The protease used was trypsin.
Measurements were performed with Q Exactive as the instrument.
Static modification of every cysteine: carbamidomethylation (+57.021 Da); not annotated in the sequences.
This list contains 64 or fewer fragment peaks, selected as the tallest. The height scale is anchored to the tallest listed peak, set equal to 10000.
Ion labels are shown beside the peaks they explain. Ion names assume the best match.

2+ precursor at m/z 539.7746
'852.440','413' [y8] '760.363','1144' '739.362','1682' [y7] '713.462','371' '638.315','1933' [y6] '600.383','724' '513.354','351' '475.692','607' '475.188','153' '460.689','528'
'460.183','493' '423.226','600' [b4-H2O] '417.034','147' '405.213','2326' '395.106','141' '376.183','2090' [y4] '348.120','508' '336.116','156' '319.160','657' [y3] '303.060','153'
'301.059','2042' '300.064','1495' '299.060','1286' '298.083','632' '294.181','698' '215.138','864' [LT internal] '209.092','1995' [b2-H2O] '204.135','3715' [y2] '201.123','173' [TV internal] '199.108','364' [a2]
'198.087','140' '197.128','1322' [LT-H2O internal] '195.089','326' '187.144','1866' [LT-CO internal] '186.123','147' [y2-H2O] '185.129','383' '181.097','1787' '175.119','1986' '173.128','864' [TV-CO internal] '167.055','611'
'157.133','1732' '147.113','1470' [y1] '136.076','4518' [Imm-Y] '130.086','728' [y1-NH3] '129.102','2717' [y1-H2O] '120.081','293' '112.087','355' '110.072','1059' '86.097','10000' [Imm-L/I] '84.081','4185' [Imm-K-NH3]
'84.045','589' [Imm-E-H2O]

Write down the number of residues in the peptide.
Length: 10 residues.

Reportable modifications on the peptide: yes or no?
Negative.

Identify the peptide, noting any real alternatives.
EPLTVYGDGK
How sure: 0.99